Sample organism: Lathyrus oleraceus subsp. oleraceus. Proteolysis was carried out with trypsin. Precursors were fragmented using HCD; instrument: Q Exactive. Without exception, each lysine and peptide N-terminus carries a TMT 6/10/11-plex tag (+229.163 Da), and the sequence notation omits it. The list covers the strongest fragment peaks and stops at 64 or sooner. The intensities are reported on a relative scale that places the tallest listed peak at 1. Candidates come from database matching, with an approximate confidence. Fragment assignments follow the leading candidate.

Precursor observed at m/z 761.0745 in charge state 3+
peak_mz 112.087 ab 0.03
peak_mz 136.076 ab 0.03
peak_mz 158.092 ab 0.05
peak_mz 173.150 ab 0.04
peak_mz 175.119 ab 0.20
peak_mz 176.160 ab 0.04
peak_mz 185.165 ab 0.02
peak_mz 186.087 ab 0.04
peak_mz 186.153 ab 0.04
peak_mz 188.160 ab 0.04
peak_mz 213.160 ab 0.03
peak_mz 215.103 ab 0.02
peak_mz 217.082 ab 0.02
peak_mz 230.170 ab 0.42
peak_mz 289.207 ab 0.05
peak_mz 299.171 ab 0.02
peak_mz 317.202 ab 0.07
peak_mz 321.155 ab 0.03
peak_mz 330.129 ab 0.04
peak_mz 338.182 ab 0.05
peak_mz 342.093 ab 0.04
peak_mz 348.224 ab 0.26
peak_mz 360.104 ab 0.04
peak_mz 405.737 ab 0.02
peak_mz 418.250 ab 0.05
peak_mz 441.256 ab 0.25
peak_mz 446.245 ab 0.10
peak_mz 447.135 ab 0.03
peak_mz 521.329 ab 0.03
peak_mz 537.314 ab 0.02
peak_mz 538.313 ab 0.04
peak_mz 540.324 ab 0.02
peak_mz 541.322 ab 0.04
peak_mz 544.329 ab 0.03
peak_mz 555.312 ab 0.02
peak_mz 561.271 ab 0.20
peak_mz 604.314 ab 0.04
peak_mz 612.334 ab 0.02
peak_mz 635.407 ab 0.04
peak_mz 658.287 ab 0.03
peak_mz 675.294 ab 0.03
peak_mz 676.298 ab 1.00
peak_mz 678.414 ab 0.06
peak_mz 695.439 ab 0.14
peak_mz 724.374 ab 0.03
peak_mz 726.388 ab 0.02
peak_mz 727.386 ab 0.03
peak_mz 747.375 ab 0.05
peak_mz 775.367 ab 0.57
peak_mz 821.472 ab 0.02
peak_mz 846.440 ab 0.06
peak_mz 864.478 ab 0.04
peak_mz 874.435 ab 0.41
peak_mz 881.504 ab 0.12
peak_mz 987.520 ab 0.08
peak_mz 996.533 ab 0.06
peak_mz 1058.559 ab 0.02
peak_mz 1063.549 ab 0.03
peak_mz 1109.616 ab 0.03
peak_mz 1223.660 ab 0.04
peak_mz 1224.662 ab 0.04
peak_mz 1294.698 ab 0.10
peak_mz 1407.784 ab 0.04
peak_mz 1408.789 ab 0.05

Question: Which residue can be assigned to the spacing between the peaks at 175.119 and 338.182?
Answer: Subtraction gives 163.063, which matches the residue mass of tyrosine (Y) (163.063).

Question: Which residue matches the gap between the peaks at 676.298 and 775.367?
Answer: Peak-to-peak difference 99.069; matches valine (V), residue mass 99.068.

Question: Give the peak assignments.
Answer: 112.087 (imm(R-NH3)), 136.076 (imm(Y)), 158.092 (y1-NH3), 175.119 (y1), 185.165 (VI-CO internal), 186.087 (AN internal), 213.160 (VI internal), 215.103 (DV internal), 230.170 (tag ion), 289.207 (a1), 299.171 (IAN internal), 317.202 (b1), 321.155 (y2-NH3), 330.129 (DDV internal), 338.182 (y2), 342.093 (EDD-H2O internal), 348.224 (y3++), 360.104 (EDD internal), 405.737 (y4++), 418.250 (a2), 441.256 (y5++), 446.245 (b2), 521.329 (KY internal), 544.329 (ADK internal), 555.312 (y7++), 561.271 (b3), 612.334 (y8++), 658.287 (b4-H2O), 676.298 (b4), 678.414 (y3-NH3), 695.439 (y3), 747.375 (a5), 775.367 (b5), 846.440 (a6), 864.478 (y5-NH3), 874.435 (b6), 881.504 (y5), 987.520 (b7), 996.533 (y6), 1058.559 (b8), 1109.616 (y7), 1223.660 (y8), 1224.662 (y8 13C), 1294.698 (y9), 1407.784 (y10), 1408.789 (y10 13C)

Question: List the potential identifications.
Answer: SEDDVVIANLDADKYR
P(correct): 0.99

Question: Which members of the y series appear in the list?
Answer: y1, y2, y3, y4, y5, y6, y7, y8, y9 and y10.

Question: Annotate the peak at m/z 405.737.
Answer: That's y4++ at m/z 405.737, in other words the last 4 residues (DKYR), charge 2+.